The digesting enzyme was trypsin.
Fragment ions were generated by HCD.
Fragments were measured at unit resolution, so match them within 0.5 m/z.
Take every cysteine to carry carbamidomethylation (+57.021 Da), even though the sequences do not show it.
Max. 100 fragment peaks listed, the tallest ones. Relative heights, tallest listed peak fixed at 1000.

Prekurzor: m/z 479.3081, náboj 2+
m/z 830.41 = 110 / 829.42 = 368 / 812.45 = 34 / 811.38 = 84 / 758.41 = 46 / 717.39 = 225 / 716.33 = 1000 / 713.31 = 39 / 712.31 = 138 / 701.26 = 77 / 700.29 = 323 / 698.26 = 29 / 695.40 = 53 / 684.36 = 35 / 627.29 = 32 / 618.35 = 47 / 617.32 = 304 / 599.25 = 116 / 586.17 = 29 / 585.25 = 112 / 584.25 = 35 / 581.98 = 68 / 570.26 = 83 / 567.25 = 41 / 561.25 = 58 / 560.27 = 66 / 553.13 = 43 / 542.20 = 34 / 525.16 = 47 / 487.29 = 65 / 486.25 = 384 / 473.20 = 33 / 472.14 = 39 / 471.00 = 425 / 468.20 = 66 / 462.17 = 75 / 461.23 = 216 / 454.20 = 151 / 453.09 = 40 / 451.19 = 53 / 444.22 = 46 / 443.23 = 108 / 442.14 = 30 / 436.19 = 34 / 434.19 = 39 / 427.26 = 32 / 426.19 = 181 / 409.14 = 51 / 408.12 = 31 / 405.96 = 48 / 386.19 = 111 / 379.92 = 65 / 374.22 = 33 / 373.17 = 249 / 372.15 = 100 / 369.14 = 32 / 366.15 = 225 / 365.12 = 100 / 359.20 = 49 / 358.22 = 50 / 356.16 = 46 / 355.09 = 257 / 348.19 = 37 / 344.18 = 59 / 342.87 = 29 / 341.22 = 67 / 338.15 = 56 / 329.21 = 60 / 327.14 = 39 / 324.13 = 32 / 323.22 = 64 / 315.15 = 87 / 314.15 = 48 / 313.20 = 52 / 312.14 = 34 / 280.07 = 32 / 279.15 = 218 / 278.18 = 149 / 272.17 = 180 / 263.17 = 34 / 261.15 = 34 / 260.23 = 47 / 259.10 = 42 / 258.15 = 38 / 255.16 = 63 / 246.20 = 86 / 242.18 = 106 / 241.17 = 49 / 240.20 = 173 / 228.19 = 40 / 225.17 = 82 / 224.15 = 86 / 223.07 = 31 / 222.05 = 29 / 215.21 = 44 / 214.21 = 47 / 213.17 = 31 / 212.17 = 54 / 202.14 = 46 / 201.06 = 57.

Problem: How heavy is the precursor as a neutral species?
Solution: Applying (m/z − 1.00728) × 2 yields 956.602 Da.

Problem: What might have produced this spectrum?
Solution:
#1 KIVGSNLVK, probability 0.99

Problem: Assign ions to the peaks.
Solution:
- 224.15: b2-H2O
- 242.18: b2
- 246.20: y2
- 313.20: a3
- 323.22: b3-H2O
- 468.20: b5-NH3
- 542.20: y5-H2O
- 560.27: y5
- 599.25: b6
- 617.32: y6
- 618.35: y6 iso1
- 712.31: b7
- 713.31: b7 iso1
- 716.33: y7
- 717.39: y7 iso1
- 811.38: b8
- 829.42: y8
- 830.41: y8 iso1

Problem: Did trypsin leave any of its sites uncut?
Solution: Yes; the enzyme missed 1, after K1.